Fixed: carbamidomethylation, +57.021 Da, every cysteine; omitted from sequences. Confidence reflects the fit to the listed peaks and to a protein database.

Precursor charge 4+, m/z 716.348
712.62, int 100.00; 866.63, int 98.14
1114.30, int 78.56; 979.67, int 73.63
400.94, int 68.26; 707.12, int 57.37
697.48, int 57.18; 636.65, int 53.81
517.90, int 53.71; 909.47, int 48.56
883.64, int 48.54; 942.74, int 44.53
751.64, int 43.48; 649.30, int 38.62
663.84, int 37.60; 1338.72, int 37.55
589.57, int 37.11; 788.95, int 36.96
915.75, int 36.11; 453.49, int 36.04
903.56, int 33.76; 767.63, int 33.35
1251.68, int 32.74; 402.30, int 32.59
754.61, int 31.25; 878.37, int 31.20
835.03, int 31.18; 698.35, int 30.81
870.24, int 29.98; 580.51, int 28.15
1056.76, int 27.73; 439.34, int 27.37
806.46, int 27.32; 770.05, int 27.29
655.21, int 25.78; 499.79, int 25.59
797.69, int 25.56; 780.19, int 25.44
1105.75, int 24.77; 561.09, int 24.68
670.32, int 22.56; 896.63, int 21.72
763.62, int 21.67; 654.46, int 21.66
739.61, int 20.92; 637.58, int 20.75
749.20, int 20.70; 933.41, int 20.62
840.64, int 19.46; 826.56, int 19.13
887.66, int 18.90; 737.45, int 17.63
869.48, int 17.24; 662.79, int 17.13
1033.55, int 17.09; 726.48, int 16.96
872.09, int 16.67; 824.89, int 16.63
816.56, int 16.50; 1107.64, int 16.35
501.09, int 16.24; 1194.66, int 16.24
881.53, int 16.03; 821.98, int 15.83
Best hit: HGGMRDLHESGFSLSGSQIDDHVPKR (99%)
Mods: none | Chemical formula: C120H188N40O40S | Theoretical neutral mass: 2861.3627 Da | Bond coverage: 17 of 25 | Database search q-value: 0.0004 | Organism: Pogona vitticeps | Precursor neutral mass: 2861.363 Da
Ion assignments: 561.09 b(10)++; 589.57 b(11)++; 636.65 y(5); 637.58 y(5) isotope; 654.46 b(6); 670.32 y(12)++; 726.48 y(13)++; 737.45 y(20)+++ or b(21)-H2O+++; 751.64 y(6); 767.63 b(7); 770.05 y(14)++; 788.95 b(22)+++; 797.69 b(15)-H2O++; 806.46 b(15)++; 835.03 b(16)++; 866.63 y(7); 872.09 y(16)++; 878.37 b(17)++; 909.47 y(25)+++; 915.75 y(17)++; 942.74 b(18)++; 979.67 y(8); 1033.55 b(9); 1056.76 b(20)++; 1107.64 y(9); 1114.30 b(21)++; 1194.66 y(10); 1251.68 y(11); 1338.72 y(12)

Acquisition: Sample species: Pogona vitticeps. Cleaved with trypsin. Instrument = Orbitrap Fusion Lumos. Fragment masses are of low resolution, good to about 0.5 m/z.